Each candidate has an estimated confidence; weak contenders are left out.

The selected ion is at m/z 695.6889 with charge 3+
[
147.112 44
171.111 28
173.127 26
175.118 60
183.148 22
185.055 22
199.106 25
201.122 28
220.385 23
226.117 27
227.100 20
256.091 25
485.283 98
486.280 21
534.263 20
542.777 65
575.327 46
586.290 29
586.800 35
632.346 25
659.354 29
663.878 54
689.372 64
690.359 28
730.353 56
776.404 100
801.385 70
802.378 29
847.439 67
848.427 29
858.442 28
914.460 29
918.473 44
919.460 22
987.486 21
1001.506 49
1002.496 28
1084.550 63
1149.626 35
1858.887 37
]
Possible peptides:
#1 RFPEAEALSPEQAAHYLR (firm)
Modifications: none; Molecular formula: C93H141N27O28; Monoisotopic mass: 2084.0439 Da; Precursor error: +0.4 ppm; Intensity explained: 35%; Bond coverage: 9 of 17; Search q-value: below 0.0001; Protein match: DNA excision repair protein ERCC-6-like (ERCC6L, Q2NKX8); Residues whose order the peaks leave open: R1-P3, E4-E6, Q12-A13, A14-L17
Explained peaks: b7+ 801.39; y9++ 542.78; y9+ 1084.55; y1+ 175.12; b6+ 730.35; b9+ 1001.51; y5+ 659.35; y10++ 586.29; b8+ 914.46; b3++ 201.12; y7+ 858.44; y8+ 987.49; y9-NH3++ 534.26

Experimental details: The biological material was derived from Homo sapiens. Sample details: strain: HEK293; material: cell lysate; extract: GFP-Trap affinity pull-down. The proteins had been digested by trypsin. Mass spectrometer: Q Exactive HF-X. Fragmentation method: HCD.